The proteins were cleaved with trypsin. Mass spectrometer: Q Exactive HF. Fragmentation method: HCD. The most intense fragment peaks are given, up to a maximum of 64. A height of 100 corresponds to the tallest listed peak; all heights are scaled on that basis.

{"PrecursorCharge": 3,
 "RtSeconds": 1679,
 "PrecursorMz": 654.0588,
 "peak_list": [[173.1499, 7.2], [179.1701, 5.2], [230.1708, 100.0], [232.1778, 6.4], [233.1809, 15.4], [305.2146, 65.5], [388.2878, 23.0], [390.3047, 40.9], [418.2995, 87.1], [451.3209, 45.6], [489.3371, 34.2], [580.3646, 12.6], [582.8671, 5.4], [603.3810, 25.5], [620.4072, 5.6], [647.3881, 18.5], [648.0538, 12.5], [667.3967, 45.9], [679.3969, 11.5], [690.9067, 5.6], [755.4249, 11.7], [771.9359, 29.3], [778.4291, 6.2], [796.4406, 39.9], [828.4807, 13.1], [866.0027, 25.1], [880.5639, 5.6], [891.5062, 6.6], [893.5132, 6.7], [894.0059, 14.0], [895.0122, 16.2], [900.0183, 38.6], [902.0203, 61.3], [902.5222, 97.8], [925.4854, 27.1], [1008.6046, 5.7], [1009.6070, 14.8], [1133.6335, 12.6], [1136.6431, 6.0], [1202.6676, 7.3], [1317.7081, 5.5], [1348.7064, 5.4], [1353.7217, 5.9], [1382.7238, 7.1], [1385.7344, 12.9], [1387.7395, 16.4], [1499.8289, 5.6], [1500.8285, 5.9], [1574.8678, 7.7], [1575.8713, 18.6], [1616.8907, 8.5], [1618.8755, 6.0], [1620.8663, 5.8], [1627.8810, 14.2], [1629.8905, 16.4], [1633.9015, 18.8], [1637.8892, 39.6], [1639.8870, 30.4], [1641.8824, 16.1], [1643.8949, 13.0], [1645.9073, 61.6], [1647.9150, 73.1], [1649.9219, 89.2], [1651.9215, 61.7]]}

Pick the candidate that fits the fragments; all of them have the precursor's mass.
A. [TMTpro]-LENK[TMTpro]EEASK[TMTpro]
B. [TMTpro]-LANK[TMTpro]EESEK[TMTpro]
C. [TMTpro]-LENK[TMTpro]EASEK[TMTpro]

B.

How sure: 99%
Fragment matches: 305.21 = cleaved tag | 390.30 = a1+ | 418.30 = b1+ | 451.32 = y1+ | 489.34 = b2+ | 580.36 = y2+ | 582.87 = b5++ | 603.38 = b3+ | 647.39 = b6++ | 648.05 = precursor-H2O+++ | 667.40 = y3+ | 679.40 = y6++ | 690.91 = b7++ | 755.42 = b8++ | 771.94 = y8++ | 778.43 = y4-H2O+ | 796.44 = y4+ | 925.49 = y5+